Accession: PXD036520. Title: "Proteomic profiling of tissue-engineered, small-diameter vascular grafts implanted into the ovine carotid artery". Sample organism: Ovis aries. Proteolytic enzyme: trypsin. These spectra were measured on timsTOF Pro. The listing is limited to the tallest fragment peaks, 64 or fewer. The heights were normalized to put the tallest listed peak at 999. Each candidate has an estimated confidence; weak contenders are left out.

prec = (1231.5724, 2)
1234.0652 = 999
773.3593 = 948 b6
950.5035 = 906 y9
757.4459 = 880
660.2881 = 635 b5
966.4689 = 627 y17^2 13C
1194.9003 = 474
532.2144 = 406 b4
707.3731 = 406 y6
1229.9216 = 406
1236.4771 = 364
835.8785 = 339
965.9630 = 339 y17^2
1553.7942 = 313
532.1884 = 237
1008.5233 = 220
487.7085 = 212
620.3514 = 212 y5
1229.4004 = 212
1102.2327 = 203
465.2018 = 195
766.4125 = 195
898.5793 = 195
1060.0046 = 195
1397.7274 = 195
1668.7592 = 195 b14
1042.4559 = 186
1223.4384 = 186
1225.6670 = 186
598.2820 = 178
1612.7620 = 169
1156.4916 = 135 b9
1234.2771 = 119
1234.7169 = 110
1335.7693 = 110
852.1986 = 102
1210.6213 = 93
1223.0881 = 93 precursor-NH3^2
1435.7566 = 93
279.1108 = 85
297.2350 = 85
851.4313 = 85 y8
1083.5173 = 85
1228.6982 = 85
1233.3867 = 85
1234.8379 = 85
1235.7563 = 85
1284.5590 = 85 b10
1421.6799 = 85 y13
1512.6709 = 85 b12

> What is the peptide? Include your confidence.
(pyro)-QAYWQIHMDQLDVGSSLTVC(cam)K (99%)

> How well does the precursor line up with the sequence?
Calculation gives m/z 1231.5776, hence an error of -4.2 ppm.

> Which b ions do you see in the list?
b4, b5, b6, b9, b10, b12 and b14.

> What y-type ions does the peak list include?
y5, y6, y8, y9, y13 and y17.

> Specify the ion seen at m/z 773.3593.
m/z 773.3593 = b6; the first 6 residues (QAYWQI), charge 1+.